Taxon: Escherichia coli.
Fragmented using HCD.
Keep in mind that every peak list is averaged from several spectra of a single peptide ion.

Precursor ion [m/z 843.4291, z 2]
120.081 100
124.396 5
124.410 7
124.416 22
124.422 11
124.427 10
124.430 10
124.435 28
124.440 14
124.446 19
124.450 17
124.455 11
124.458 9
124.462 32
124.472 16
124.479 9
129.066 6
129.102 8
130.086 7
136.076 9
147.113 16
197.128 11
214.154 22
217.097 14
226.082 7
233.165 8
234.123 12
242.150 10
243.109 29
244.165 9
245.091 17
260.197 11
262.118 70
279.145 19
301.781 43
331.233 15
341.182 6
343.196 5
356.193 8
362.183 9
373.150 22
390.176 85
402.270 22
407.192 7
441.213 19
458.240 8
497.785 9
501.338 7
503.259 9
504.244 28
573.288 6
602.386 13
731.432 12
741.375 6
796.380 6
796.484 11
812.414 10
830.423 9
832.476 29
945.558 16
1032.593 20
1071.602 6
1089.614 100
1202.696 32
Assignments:
| m/z | ion |
|---|---|
| 120.081 | F immonium |
| 129.102 | y1-H2O |
| 130.086 | y1-NH3 |
| 147.113 | y1 |
| 234.123 | a2 |
| 245.091 | b2-NH3 |
| 260.197 | y2 |
| 262.118 | b2 |
| 331.233 | y3 |
| 356.193 | int NQI |
| 362.183 | a3 |
| 373.150 | b3-NH3 |
| 390.176 | b3 |
| 402.270 | y4 |
| 503.259 | b4 |
Rank 1: FNQIGS[Phospho]LTETLAAIK
Match probability: 45%
Alternatives: FNQIGSLT[Phospho]ETLAAIK (35%); FNQIGSLTET[Phospho]LAAIK (20%)
The peaks do not settle the modification site.